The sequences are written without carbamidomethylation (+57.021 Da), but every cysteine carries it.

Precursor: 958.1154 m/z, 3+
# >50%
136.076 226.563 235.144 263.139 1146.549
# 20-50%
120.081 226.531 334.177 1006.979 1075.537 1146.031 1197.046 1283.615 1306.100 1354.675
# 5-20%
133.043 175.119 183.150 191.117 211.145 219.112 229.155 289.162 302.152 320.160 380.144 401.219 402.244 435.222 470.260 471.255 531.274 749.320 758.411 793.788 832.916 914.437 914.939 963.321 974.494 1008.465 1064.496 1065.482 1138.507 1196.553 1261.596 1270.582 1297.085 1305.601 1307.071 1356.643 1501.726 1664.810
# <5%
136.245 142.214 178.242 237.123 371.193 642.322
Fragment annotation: 175.12 = y1; 289.16 = y2; 402.24 = y3; 758.41 = y6; 974.49 = y8; 1075.54 = y9; 642.32 = y11²⁺; 1354.68 = y12; 1501.73 = y13; 1664.81 = y14; 832.92 = y14²⁺; 914.44 = y15²⁺; 1006.98 = y17²⁺; 1064.50 = y18²⁺; 1146.03 = y19²⁺; 1196.55 = y20²⁺; 1305.60 = y22²⁺; 263.14 = b2; 334.18 = b3; 371.19 = y6-NH3²⁺; 435.22 = y7-H2O²⁺; 1297.09 = y22-NH3²⁺; 235.14 = a2; 191.12 = internal-AF-CO; 219.11 = internal-AF; 302.15 = internal-AFT-H2O; 320.16 = internal-AFT; 380.14 = internal-TYD; 470.26 = internal-NELL; 120.08 = Imm-F; 136.08 = Imm-Y; 914.94 = y15²⁺ isotope; 1197.05 = y20²⁺ isotope; 1306.10 = y22²⁺ isotope
Best candidate: YVAFTYDGQYYFAHATSENELLNR (prob. 0.99)
Elemental formula: C132H182N32O41
Calculated mass: 2871.3140 Da
Precursor mass error: +3.6 ppm
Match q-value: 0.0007
Protein: Methyl-accepting chemotaxis protein (CBS1_04175, A0ABX5QRC3)
Measured neutral mass: 2871.324 Da
Order not fixed by the main ion series: Y1-V2, G8-Q9, H14-A15, S17-E18, N19-L21

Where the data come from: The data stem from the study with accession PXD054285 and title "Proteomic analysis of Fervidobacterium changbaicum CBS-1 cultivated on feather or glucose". The sample material stems from Fervidobacterium changbaicum. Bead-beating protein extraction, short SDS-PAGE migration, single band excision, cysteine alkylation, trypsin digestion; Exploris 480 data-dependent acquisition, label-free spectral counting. The sample: strain: CBS-1; genome: CP026721. For digestion, trypsin was used. The mass spectrometer was Orbitrap Exploris 480.